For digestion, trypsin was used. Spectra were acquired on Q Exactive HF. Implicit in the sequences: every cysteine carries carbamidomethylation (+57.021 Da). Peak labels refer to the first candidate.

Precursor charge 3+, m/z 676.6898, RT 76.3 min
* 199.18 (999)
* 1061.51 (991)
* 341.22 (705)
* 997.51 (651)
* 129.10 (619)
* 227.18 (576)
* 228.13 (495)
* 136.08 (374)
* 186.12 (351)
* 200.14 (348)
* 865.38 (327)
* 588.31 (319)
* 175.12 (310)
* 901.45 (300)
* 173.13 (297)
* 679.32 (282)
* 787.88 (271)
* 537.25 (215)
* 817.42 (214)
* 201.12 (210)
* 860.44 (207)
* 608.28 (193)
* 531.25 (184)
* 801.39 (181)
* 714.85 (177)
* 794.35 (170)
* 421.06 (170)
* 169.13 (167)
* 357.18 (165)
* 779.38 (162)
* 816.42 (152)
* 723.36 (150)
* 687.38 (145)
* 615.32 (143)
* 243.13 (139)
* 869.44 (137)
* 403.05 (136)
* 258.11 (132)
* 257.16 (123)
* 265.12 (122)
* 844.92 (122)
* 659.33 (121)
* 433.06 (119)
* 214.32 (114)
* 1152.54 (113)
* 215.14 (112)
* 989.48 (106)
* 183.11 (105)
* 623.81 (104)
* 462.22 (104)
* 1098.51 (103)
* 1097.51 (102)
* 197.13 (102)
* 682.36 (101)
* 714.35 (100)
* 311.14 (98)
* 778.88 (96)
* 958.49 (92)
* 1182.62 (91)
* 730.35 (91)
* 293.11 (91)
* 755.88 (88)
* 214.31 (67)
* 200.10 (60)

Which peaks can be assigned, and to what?
* 175.12 = y(1)
* 537.25 = y(4)
* 608.28 = y(5)
* 679.32 = y(6)
* 794.35 = y(7)
* 865.38 = y(8)
* 1061.51 = y(10)
* 531.25 = y(10)++
* 623.81 = y(12)++
* 659.33 = y(13)++
* 723.36 = y(14)++
* 787.88 = y(15)++
* 901.45 = y(17)++
* 227.18 = b(2)
* 341.22 = b(3)
* 615.32 = y(6)-CH4SO
* 730.35 = y(7)-CH4SO
* 801.39 = y(8)-CH4SO
* 997.51 = y(10)-CH4SO
* 1182.62 = y(12)-CH4SO
* 714.35 = y(14)-H2O++
* 714.85 = y(14)-NH3++
* 755.88 = y(15)-CH4SO++
* 778.88 = y(15)-H2O++
* 869.44 = y(17)-CH4SO++
* 199.18 = a(2)
* 169.13 = internal PV-CO
* 186.12 = internal GK
* 197.13 = internal PV
* 200.10 = internal QA
* 200.14 = internal LN-CO
* 215.14 = internal LE-CO
* 228.13 = internal LN
* 243.13 = internal LE
* 257.16 = internal AGK
* 258.11 = internal EQ
* 357.18 = internal NLE
* 779.38 = y(15)-H2O++ isotope

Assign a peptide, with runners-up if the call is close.
LLNLEQAGKPVADAASM[Oxidation]QR
Conf.: confident
Likely also present: SLYEADLVDEAK, charge 2, m/z 676.83; its peaks: b(2) 201.12, y(4) 462.22, y(8) 860.44, y(9) 989.48, y(10) 1152.54